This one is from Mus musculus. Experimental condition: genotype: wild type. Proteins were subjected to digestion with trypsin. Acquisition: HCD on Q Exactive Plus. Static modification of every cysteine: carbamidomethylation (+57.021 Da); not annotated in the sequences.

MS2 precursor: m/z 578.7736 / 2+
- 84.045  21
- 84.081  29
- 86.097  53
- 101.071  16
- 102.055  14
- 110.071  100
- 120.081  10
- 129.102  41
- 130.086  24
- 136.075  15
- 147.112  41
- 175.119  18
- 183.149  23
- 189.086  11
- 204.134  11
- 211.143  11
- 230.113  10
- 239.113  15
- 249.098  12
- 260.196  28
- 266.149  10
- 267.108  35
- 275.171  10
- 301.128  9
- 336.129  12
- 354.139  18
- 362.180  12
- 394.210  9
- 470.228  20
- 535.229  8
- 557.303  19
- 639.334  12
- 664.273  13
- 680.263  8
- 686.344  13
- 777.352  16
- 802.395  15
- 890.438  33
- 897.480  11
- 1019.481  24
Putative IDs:
1. HELLEEACR (high, 99%)
Mods: only the fixed ones
Formula: C47H77N15O17S
Explained intensity: 46%
From protein: Liprin-alpha-3 (Ppfia3, P60469)
Protein positions: 822-830
Protein's organism: Mus musculus
Stretches of unproven order: E6-C8
Explained peaks:
- 84.045  21 <imm(E-H2O)>
- 84.081  29 <?>
- 86.097  53 <imm(L/I)>
- 101.071  16 <?>
- 102.055  14 <imm(E)>
- 110.071  100 <imm(H)>
- 120.081  10 <?>
- 129.102  41 <?>
- 130.086  24 <?>
- 136.075  15 <?>
- 147.112  41 <?>
- 175.119  18 <y1>
- 183.149  23 <?>
- 189.086  11 <?>
- 204.134  11 <?>
- 211.143  11 <?>
- 230.113  10 <?>
- 239.113  15 <a2>
- 249.098  12 <b2-H2O>
- 260.196  28 <?>
- 266.149  10 <?>
- 267.108  35 <b2>
- 275.171  10 <?>
- 301.128  9 <?>
- 336.129  12 <?>
- 354.139  18 <?>
- 362.180  12 <b3-H2O>
- 394.210  9 <?>
- 470.228  20 <?>
- 535.229  8 <y4>
- 557.303  19 <?>
- 639.334  12 <?>
- 664.273  13 <y5>
- 680.263  8 <?>
- 686.344  13 <?>
- 777.352  16 <y6>
- 802.395  15 <?>
- 890.438  33 <y7>
- 897.480  11 <?>
- 1019.481  24 <y8>